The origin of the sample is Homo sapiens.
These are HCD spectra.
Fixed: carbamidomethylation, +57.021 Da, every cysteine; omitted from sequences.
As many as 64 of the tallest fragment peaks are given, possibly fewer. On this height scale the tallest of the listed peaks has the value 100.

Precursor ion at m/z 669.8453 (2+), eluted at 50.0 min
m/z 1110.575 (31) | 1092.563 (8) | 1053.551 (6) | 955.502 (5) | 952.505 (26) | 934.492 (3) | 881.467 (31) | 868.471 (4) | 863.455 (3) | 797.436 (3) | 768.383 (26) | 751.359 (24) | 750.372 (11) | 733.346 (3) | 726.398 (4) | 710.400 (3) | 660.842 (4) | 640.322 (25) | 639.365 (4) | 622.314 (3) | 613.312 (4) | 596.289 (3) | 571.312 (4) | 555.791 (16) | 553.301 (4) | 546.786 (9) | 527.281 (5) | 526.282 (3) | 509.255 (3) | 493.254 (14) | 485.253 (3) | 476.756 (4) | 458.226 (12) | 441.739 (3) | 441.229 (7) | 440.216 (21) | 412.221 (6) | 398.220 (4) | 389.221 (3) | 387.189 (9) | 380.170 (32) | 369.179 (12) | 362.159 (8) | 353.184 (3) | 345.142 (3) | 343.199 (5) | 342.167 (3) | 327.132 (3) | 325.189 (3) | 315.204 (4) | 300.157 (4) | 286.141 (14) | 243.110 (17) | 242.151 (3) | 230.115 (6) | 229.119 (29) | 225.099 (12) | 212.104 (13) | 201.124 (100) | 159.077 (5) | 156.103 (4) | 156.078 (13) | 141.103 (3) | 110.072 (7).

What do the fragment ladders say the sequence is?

The precursor sits at m/z 669.8453 with charge 2+, so the neutral mass is 1337.676 Da.

The y-ion series, read from the C-terminus, with a start of 19.018 (water plus a proton):
y1 156.078: +137.060 = H
y2 243.110: +87.032 = S
y3 380.170: +137.060 = H
y4 493.254: +113.084 = L/I
y5 640.322: +147.068 = F
y6 768.383: +128.061 = Q
y7 881.467: +113.084 = L/I
y8 952.505: +71.038 = A
y9 1053.551: +101.046 = T
y10 1110.575: +57.024 = G
Subtracting the last y ion from MH+: 228.11 = a gap that may be D + L/I, or E + V, or M + P (this step gives no order)

b ions read from the N-terminal end; the starting point is a proton (1.007):
b2 229.119: +228.112 = a gap that may be D + L/I, or E + V, or M + P (this step gives no order)
b3 286.141: +57.022 = G
b4 387.189: +101.048 = T
b5 458.226: +71.037 = A
b6 571.312: +113.086 = L/I

What the steps support is [gap 228.112]GTALQFLHSH; they leave the rest open. Leu and Ile weigh the same, so both are written L.

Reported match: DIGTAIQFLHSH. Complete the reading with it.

DI accounts for the 228.112 gap (calc. 228.111).
Whole peptide: calculated 1337.673 Da, measured 1337.676.

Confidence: confident, 99%
Peak annotations: y1 at 156.08, y2 at 243.11, y3 at 380.17, y4 at 493.25, y5 at 640.32, y6 at 768.38, y7 at 881.47, y8 at 952.51, y8^2 at 476.76, y9 at 1053.55, y9^2 at 527.28, y10 at 1110.58, y10^2 at 555.79, b2 at 229.12, b3 at 286.14, b4 at 387.19, b5 at 458.23, b6 at 571.31, y2-H2O at 225.10, y3-H2O at 362.16, y5-H2O at 622.31, y6-H2O at 750.37, y6-NH3 at 751.36, y7-H2O at 863.46, y8-H2O at 934.49, y10-H2O at 1092.56, y10-H2O^2 at 546.79, b4-H2O at 369.18, b5-H2O at 440.22, b6-H2O at 553.30, a2 at 201.12, p-H2O^2 at 660.84, int(GT) at 159.08, int(GTA-H2O) at 212.10, int(GTA) at 230.12, int(IQ) at 242.15, int(IGTA) at 343.20, int(IQF) at 389.22, int(FLH) at 398.22, int(FLHS) at 485.25, int(QFLH) at 526.28, imm(H) at 110.07